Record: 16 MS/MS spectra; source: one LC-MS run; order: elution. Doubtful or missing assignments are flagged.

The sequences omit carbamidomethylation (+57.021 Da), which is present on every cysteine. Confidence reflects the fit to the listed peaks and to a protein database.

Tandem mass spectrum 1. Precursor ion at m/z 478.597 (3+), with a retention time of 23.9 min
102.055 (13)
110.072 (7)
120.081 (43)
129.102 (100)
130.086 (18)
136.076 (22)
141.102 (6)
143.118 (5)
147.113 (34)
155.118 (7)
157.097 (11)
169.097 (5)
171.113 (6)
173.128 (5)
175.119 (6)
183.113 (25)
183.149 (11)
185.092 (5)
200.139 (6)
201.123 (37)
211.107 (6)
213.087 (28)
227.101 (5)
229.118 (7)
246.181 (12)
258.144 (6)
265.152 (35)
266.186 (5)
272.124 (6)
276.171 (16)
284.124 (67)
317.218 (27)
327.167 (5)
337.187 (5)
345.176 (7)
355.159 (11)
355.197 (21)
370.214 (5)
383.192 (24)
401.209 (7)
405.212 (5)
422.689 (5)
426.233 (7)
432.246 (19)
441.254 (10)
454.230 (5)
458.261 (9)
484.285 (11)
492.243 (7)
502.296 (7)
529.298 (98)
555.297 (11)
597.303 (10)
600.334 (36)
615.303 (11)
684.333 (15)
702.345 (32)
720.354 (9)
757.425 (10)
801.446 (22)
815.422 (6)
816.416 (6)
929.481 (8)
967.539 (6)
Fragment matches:
- 147.113: y1
- 246.181: y2
- 317.218: y3
- 432.246: y4
- 529.298: y5
- 265.152: y5++
- 600.334: y6
- 229.118: b2
- 720.354: b6
- 129.102: y1-H2O
- 130.086: y1-NH3
- 211.107: b2-H2O
- 702.345: b6-H2O
- 815.422: b7-H2O
- 816.416: b7-NH3
- 102.055: a1
- 201.123: a2
- 141.102: internal AP-CO
- 143.118: internal AV-CO
- 169.097: internal AP
- 171.113: internal AV
- 185.092: internal PD-CO
- 213.087: internal PD
- 258.144: internal KE
- 276.171: internal FK
- 284.124: internal APD
- 327.167: internal KES-H2O
- 345.176: internal KES
- 355.159: internal APDA
- 383.192: internal PDAV
- 405.212: internal FKE
- 458.261: internal KESI
- 492.243: internal FKES
- 120.081: imm F
Interpretation: EVFKESIAPDAVK as its M+1 isotope
Assignment confidence: almost certain
Other possibilities: -
Calculated monoisotopic mass: 1431.7609 Da
Bond coverage: 8 of 12

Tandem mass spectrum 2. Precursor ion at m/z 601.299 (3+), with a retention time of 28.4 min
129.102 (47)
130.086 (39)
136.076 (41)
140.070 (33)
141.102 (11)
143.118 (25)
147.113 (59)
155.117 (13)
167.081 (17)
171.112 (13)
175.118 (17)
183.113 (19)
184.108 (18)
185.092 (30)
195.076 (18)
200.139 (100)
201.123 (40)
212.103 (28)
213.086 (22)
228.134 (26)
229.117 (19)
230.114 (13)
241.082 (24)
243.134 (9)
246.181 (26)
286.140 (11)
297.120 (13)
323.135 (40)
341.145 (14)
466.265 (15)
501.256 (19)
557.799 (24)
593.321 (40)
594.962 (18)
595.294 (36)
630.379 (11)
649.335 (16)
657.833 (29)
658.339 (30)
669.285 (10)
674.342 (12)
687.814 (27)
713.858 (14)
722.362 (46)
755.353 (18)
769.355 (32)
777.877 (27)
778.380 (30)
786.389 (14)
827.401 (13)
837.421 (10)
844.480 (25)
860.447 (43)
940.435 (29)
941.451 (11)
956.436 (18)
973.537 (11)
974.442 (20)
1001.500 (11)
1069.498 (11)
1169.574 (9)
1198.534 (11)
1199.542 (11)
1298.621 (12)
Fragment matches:
- 147.113: y1
- 246.181: y2
- 466.265: y4
- 1001.500: y8
- 501.256: y8++
- 557.799: y9++
- 593.321: y10++
- 657.833: y11++
- 722.362: y12++
- 786.389: y13++
- 230.114: b2
- 129.102: y1-H2O
- 130.086: y1-NH3
- 777.877: y13-NH3++
- 212.103: b2-H2O
- 213.086: b2-NH3
- 341.145: b3-NH3
- 669.285: b6-H2O
- 687.814: b12-H2O++
- 769.355: b13-H2O++
- 594.962: p-H2O+++
- 595.294: p-NH3+++
- 183.113: internal IS-H2O
- 201.123: internal IS
- 136.076: imm Y
- 658.339: y11++ M+1
- 778.380: y13-NH3++ M+1
Interpretation: QTQEEAISRYEGYVK as its M+1 isotope
Assignment confidence: almost certain
Other possibilities: -
Calculated monoisotopic mass: 1799.8690 Da
Bond coverage: 9 of 14

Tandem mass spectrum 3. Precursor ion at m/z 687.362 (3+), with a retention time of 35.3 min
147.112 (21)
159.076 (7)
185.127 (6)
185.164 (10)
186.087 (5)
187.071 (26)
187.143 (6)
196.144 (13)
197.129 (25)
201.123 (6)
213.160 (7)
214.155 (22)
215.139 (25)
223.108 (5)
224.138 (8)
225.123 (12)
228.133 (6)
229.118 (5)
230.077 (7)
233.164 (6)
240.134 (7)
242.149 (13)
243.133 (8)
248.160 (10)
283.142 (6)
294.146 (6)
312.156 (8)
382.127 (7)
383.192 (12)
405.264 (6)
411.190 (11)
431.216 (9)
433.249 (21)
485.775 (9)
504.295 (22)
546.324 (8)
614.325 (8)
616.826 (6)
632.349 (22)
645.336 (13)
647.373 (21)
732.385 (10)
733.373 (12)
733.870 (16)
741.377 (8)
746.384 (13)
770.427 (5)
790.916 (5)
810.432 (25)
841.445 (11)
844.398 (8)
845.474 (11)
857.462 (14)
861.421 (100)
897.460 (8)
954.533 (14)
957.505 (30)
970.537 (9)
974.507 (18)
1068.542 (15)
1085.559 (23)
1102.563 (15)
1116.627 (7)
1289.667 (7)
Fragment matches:
- 147.112: y1
- 248.160: y2
- 546.324: y5
- 647.373: y6
- 810.432: y7
- 957.505: y8
- 1085.559: y9
- 433.249: b3
- 504.295: b4
- 632.349: b5
- 746.384: b6
- 861.421: b7
- 431.216: b7++
- 974.507: b8
- 1102.563: b9
- 1068.542: y9-NH3
- 844.398: b7-NH3
- 897.460: b15-H2O++
- 405.264: a3
- 185.127: internal IA
- 186.087: internal NA
- 187.143: internal TI-CO
- 197.129: internal TI-H2O
- 201.123: internal DI-CO
- 214.155: internal IQ-CO
- 215.139: internal TI
- 228.133: internal IN
- 229.118: internal DI
- 230.077: internal ND
- 242.149: internal IQ
Interpretation: RYIAQNDIQFYTINATK as its M+1 isotope
Assignment confidence: almost certain
Other possibilities: -
Calculated monoisotopic mass: 2058.0534 Da
Bond coverage: 12 of 16

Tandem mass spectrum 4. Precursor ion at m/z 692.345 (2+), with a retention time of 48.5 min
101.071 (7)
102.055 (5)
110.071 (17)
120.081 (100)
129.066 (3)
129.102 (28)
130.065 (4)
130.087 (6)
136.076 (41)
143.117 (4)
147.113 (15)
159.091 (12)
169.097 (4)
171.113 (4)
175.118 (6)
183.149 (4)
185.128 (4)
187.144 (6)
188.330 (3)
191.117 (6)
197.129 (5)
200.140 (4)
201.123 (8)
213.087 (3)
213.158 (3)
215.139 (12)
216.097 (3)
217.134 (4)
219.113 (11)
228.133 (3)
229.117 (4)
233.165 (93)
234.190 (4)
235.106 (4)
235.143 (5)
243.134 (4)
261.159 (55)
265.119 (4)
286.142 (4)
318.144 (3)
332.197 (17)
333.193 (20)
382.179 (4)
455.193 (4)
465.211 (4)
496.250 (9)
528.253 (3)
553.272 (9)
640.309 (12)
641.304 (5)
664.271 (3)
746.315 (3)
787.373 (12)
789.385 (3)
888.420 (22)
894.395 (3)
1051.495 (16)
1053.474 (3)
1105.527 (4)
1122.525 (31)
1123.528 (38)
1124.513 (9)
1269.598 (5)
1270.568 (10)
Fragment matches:
- 147.113: y1
- 333.193: y2
- 496.250: y3
- 553.272: y4
- 640.309: y5
- 787.373: y6
- 888.420: y7
- 1051.495: y8
- 1122.525: y9
- 1269.598: y10
- 261.159: b2
- 332.197: b3
- 129.102: y1-H2O
- 130.087: y1-NH3
- 233.165: a2
- 191.117: internal FA-CO
- 219.113: internal FA
- 235.106: internal AY
- 265.119: internal YT
- 455.193: internal FSGY
- 120.081: imm F
- 136.076: imm Y
- 159.091: imm W
- 1123.528: y9 M+1
Interpretation: IFAYTFSGYWK as its M+1 isotope
Assignment confidence: almost certain
Other possibilities: -
Calculated monoisotopic mass: 1381.6707 Da
Bond coverage: 10 of 10

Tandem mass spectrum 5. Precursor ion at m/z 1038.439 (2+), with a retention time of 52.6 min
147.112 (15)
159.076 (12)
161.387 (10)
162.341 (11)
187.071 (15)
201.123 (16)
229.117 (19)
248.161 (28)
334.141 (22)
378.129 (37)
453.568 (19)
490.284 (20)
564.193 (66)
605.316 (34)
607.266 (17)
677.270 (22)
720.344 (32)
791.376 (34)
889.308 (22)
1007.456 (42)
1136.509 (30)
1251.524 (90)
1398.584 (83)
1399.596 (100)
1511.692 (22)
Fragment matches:
- 147.112: y1
- 248.161: y2
- 490.284: y4
- 605.316: y5
- 720.344: y6
- 791.376: y7
- 1007.456: y9
- 1136.509: y10
- 1251.524: y11
- 1398.584: y12
- 1511.692: y13
- 187.071: b2
- 334.141: b3
- 564.193: b5
- 677.270: b6
- 159.076: a2
- 201.123: internal DL-CO
- 229.117: internal DL
- 378.129: internal FDD
- 1399.596: y12 M+1
Interpretation: DAFDDLFDESEADDELTK as its M+1 isotope
Assignment confidence: almost certain
Other possibilities: -
Calculated monoisotopic mass: 2073.8539 Da
Bond coverage: 13 of 17

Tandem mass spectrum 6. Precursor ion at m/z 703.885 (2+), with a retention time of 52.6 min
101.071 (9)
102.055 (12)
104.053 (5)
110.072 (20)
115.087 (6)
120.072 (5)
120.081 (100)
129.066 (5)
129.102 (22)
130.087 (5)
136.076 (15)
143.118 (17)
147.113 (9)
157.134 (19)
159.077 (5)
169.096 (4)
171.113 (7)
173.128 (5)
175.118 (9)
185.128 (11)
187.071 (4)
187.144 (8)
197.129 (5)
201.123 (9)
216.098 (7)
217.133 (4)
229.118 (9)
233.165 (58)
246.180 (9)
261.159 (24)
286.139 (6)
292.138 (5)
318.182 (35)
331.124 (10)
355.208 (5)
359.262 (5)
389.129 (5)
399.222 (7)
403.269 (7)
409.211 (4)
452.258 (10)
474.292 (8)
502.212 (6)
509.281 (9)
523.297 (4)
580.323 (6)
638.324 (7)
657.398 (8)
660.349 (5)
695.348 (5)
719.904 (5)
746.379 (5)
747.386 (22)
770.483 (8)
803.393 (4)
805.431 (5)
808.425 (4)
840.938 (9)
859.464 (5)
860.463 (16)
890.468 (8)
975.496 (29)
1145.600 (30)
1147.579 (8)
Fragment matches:
- 147.113: y1
- 246.180: y2
- 359.262: y3
- 474.292: y4
- 660.349: y6
- 747.386: y7
- 860.463: y8
- 975.496: y9
- 1145.600: y11
- 261.159: b2
- 318.182: b3
- 129.102: y1-H2O
- 130.087: y1-NH3
- 233.165: a2
- 143.118: internal LG-CO
- 159.077: internal SA
- 171.113: internal LG
- 173.128: internal IS-CO
- 187.071: internal AD
- 201.123: internal IS
- 229.118: internal ID
- 286.139: internal GID
- 389.129: internal SADD
- 399.222: internal LGID
- 120.081: imm F
Interpretation: FLGIDISADDIVK as its M+1 isotope
Assignment confidence: almost certain
Other possibilities: -
Calculated monoisotopic mass: 1404.7500 Da
Bond coverage: 10 of 12

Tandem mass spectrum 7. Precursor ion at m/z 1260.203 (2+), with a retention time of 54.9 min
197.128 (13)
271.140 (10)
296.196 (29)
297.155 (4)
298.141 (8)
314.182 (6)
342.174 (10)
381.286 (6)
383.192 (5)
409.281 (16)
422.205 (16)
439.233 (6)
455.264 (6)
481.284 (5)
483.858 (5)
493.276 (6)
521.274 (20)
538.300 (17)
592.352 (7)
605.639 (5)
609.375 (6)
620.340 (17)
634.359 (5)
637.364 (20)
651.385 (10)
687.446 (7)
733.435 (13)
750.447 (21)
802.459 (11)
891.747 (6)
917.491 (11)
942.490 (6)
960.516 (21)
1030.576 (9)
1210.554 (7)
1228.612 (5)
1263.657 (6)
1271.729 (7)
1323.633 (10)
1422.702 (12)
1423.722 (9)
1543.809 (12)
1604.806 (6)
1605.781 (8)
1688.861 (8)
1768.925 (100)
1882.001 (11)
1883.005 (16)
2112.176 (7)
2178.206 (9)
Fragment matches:
- 687.446: y6
- 802.459: y7
- 917.491: y8
- 1030.576: y9
- 1271.729: y11
- 1768.925: y16
- 1882.001: y17
- 271.140: b3
- 342.174: b4
- 439.233: b5
- 538.300: b6
- 637.364: b7
- 750.447: b8
- 422.205: b5-NH3
- 521.274: b6-NH3
- 620.340: b7-NH3
- 733.435: b8-NH3
- 314.182: a4
- 609.375: a7
- 197.128: internal PV
- 296.196: internal PVV
- 383.192: internal PEGV
- 409.281: internal PVVI
- 1883.005: y17 M+1
Interpretation: VGNAPVVIPEGVDIQIDDQIVTVK as its M+1 isotope
Assignment confidence: highly likely
Other possibilities: -
Calculated monoisotopic mass: 2517.3690 Da
Bond coverage: 11 of 23

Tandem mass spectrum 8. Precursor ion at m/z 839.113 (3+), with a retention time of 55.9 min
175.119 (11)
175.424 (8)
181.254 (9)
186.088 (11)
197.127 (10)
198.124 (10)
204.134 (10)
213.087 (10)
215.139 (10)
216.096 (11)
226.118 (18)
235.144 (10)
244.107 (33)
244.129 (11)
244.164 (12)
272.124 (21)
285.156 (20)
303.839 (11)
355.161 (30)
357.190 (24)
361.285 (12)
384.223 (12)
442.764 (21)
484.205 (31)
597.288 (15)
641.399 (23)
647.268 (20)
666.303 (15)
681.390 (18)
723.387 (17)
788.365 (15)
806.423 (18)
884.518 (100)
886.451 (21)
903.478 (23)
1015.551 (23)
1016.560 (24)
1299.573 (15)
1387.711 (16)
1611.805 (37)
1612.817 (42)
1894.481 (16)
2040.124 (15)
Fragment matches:
- 204.134: y2
- 884.518: y9
- 442.764: y9++
- 1015.551: y10
- 806.423: y15++
- 244.107: b2
- 357.190: b3
- 903.478: b8
- 723.387: b7-NH3
- 886.451: b8-NH3
- 272.124: internal AAE
- 285.156: internal VNA
- 355.161: internal PQE
- 384.223: internal GLVN
- 484.205: internal PQEE
- 597.288: internal PQEEL
- 1016.560: y10 M+1
Interpretation: WGLVNAVYPQEELMPAAEKLAGK as its M+1 isotope
Assignment confidence: highly likely
Other possibilities: -
Calculated monoisotopic mass: 2513.2988 Da
Bond coverage: 6 of 22

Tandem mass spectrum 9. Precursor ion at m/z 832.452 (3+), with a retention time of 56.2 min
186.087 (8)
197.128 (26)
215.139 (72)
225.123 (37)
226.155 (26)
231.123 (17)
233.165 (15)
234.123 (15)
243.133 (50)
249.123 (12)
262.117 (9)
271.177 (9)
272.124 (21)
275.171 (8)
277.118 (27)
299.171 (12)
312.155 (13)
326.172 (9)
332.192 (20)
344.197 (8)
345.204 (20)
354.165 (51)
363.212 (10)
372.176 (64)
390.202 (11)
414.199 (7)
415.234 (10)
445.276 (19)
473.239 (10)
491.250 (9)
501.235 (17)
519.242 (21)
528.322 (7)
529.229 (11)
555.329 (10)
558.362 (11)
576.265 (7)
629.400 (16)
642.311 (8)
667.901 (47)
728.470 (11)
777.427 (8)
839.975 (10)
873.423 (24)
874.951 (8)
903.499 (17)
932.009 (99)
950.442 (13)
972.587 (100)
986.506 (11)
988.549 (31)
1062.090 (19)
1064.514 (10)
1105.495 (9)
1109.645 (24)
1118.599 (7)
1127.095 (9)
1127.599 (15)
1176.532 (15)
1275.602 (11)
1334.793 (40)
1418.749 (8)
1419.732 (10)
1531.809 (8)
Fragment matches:
- 275.171: y3
- 332.192: y4
- 445.276: y5
- 558.362: y6
- 629.400: y7
- 728.470: y8
- 972.587: y10
- 1109.645: y11
- 555.329: y11++
- 1334.793: y13
- 667.901: y13++
- 903.499: y18++
- 932.009: y19++
- 988.549: y20++
- 1062.090: y21++
- 243.133: b2
- 372.176: b3
- 519.242: b4
- 225.123: b2-H2O
- 354.165: b3-H2O
- 501.235: b4-H2O
- 215.139: a2
- 491.250: a4
- 186.087: internal GGA
- 226.155: internal PK
- 249.123: internal EF-CO
- 277.118: internal EF
- 299.171: internal IGGA
- 344.197: internal PFV
- 363.212: internal PKH
- 390.202: internal LEF
- 415.234: internal PFVA
Interpretation: ELEFIGGALDDPKHPFVAILGGAK as its M+1 isotope
Assignment confidence: almost certain
Other possibilities: -
Calculated monoisotopic mass: 2493.3268 Da
Bond coverage: 14 of 23

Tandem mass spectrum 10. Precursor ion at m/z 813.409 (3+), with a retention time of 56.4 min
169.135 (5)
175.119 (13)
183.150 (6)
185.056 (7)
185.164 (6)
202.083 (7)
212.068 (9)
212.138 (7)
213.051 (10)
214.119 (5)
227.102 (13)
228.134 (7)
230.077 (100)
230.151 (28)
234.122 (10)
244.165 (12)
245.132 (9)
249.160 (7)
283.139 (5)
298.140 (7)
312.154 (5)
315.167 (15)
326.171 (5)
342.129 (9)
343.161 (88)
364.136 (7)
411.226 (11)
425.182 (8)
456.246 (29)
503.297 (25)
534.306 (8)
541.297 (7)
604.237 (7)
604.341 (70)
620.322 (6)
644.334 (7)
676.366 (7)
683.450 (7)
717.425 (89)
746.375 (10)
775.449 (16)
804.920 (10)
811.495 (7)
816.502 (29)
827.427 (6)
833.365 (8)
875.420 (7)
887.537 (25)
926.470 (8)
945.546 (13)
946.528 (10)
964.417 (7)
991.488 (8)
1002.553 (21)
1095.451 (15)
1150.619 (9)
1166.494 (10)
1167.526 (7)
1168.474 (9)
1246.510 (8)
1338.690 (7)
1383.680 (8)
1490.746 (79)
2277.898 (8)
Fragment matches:
- 175.119: y1
- 503.297: y4
- 604.341: y5
- 717.425: y6
- 816.502: y7
- 887.537: y8
- 1002.553: y9
- 1490.746: y13
- 991.488: y17++
- 230.077: b2
- 343.161: b3
- 456.246: b4
- 212.068: b2-H2O
- 213.051: b2-NH3
- 202.083: a2
- 315.167: a3
- 212.138: internal TK-H2O
- 227.102: internal PE
- 228.134: internal NL
- 230.151: internal TK
- 245.132: internal IM
- 342.129: internal PED
- 364.136: internal MMT
Interpretation: DNLIMMTKPEDFDAVITTNLR as its M+1 isotope
Assignment confidence: almost certain
Other possibilities: -
Calculated monoisotopic mass: 2436.2029 Da
Bond coverage: 11 of 20

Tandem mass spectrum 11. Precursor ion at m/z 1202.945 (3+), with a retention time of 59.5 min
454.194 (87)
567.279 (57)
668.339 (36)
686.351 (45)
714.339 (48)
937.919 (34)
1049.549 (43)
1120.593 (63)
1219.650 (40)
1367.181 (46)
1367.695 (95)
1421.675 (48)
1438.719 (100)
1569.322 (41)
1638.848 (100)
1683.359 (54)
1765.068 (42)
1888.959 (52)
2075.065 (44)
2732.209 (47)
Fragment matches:
- 1049.549: y10
- 1120.593: y11
- 1219.650: y12
- 1638.848: y17
- 1888.959: y19
- 2075.065: y21
- 1367.181: y28++
- 454.194: b5-NH3
- 567.279: b6-NH3
- 714.339: b7-NH3
Interpretation: QIGGDLFAAGQSISADSVHIGGSAFVAGSTVTLTNTR as its M+1 isotope
Assignment confidence: about even
Other possibilities: Q(+0.98)IGGDLFAAGQSISADSVHIGGSAFVAGSTVTLTNTR, less likely
The extra dalton could be deamidation or an isotope peak.

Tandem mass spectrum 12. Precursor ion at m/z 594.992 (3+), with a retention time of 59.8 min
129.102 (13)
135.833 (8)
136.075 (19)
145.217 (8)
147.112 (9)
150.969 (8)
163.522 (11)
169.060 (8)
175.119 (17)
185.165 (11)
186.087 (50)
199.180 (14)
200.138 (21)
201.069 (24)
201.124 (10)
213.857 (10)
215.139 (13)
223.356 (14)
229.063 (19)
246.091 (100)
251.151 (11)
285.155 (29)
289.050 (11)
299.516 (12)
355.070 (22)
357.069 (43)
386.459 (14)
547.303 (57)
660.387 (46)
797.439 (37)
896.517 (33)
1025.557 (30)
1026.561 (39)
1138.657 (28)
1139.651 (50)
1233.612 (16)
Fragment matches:
- 175.119: y1
- 547.303: y5
- 660.387: y6
- 797.439: y7
- 896.517: y8
- 1025.557: y9
- 246.091: b2
- 229.063: b2-NH3
- 186.087: internal GQ
- 251.151: internal HL
- 285.155: internal NIG
- 1026.561: y9 M+1
Interpretation: MNIGQVLEVHLGMALR as its M+2 isotope
Assignment confidence: almost certain
Other possibilities: -
Calculated monoisotopic mass: 1779.9488 Da
Bond coverage: 7 of 15

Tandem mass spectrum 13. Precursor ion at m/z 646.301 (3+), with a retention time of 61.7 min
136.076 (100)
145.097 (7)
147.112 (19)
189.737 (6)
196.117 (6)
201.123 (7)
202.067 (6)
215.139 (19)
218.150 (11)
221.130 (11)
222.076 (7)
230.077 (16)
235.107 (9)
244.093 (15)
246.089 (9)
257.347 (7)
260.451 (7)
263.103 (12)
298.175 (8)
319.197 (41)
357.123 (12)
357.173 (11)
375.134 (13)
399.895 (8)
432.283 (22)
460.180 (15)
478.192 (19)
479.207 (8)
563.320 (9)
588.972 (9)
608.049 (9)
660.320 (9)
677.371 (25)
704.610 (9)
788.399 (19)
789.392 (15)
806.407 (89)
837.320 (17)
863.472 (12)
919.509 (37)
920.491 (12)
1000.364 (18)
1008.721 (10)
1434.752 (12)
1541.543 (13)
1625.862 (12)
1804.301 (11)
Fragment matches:
- 147.112: y1
- 218.150: y2
- 319.197: y3
- 432.283: y4
- 563.320: y5
- 677.371: y6
- 806.407: y7
- 263.103: b2
- 478.192: b4
- 201.123: y2-NH3
- 788.399: y7-H2O
- 789.392: y7-NH3
- 460.180: b4-H2O
- 1000.364: b8-NH3
- 235.107: a2
- 215.139: internal IT
- 230.077: internal DN
- 244.093: internal EN
- 246.089: internal NM
- 357.123: internal ENM-H2O
- 375.134: internal ENM
- 136.076: imm Y
Interpretation: FDNTFDNYIENMITAK as its M+1 isotope
Assignment confidence: almost certain
Other possibilities: -
Calculated monoisotopic mass: 1934.8720 Da
Bond coverage: 9 of 15

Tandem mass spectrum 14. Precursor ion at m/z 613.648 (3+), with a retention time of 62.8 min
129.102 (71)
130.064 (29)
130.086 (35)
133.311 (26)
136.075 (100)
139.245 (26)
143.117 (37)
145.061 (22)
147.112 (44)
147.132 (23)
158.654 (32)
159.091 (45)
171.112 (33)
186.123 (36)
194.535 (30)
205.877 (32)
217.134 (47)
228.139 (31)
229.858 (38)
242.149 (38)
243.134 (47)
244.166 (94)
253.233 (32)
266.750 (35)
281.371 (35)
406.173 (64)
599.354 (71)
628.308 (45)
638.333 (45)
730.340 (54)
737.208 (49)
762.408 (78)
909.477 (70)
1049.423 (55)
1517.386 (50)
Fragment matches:
- 147.112: y1
- 244.166: y2
- 599.354: y5
- 762.408: y6
- 909.477: y7
- 242.149: b3
- 628.308: b6
- 129.102: y1-H2O
- 130.086: y1-NH3
- 406.173: internal YNQ
- 136.075: imm Y
- 159.091: imm W
Interpretation: AGLEWAFGPFYNQLPK as its M+1 isotope
Assignment confidence: highly likely
Other possibilities: -
Calculated monoisotopic mass: 1836.9199 Da
Bond coverage: 7 of 15

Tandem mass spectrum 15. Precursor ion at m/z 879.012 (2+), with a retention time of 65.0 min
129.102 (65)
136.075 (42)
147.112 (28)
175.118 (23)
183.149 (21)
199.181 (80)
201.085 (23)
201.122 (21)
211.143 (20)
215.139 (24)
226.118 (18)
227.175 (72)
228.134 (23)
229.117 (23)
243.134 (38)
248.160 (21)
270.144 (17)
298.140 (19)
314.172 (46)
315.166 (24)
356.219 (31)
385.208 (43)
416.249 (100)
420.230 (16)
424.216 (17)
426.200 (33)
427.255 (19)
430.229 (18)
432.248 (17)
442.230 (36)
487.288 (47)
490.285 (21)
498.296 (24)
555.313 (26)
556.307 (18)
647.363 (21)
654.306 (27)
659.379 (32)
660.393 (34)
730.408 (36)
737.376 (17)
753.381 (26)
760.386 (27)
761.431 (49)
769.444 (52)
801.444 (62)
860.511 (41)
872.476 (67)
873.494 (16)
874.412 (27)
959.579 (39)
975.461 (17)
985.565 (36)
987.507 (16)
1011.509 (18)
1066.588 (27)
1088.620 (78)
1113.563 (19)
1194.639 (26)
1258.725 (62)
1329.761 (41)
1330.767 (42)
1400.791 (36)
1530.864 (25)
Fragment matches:
- 147.112: y1
- 248.160: y2
- 490.285: y4
- 660.393: y6
- 761.431: y7
- 860.511: y8
- 959.579: y9
- 1088.620: y10
- 1258.725: y12
- 1329.761: y13
- 1400.791: y14
- 227.175: b2
- 356.219: b3
- 427.255: b4
- 498.296: b5
- 555.313: b6
- 129.102: y1-H2O
- 199.181: a2
- 314.172: internal LEA
- 385.208: internal LEAA
- 1330.767: y13 M+1
Interpretation: ILEAAGIEVVTGILETK as its M+1 isotope
Assignment confidence: almost certain
Other possibilities: -
Calculated monoisotopic mass: 1755.0030 Da
Bond coverage: 13 of 16

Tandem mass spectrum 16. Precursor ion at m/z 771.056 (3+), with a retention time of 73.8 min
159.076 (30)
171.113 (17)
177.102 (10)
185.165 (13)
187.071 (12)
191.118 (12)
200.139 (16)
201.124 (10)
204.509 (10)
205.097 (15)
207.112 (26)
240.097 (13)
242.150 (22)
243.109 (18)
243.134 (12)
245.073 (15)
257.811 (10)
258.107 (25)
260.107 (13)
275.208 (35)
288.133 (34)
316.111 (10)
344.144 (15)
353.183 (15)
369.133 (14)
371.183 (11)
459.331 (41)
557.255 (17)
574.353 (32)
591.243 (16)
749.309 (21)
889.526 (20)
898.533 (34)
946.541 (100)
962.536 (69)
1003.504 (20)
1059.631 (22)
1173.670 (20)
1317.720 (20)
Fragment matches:
- 275.208: y2
- 459.331: y4
- 574.353: y5
- 889.526: y8
- 946.541: y9
- 1059.631: y10
- 1173.670: y11
- 159.076: b2
- 749.309: b7
- 288.133: b3-H2O
- 171.113: internal IG
- 177.102: internal FG-CO
- 187.071: internal GE
- 205.097: internal FG
- 240.097: internal EQ-H2O
- 242.150: internal QL
- 243.109: internal QN
- 258.107: internal EQ
- 260.107: internal GAM
Interpretation: ASFGEEQLM(+15.99)QNIGAMLDALKK as its M+1 isotope
Assignment confidence: highly likely
Other possibilities: -
Calculated monoisotopic mass: 2309.1396 Da
Bond coverage: 9 of 20

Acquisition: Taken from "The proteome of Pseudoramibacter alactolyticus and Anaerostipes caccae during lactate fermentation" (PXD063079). The study covers Anaerostipes caccae and Pseudoramibacter alactolyticus. The sample: material: cells; time: mid-exponential phase. Enzymatic digestion was performed using trypsin. The peptide ions were fragmented by HCD; the mass spectrometer was Q Exactive.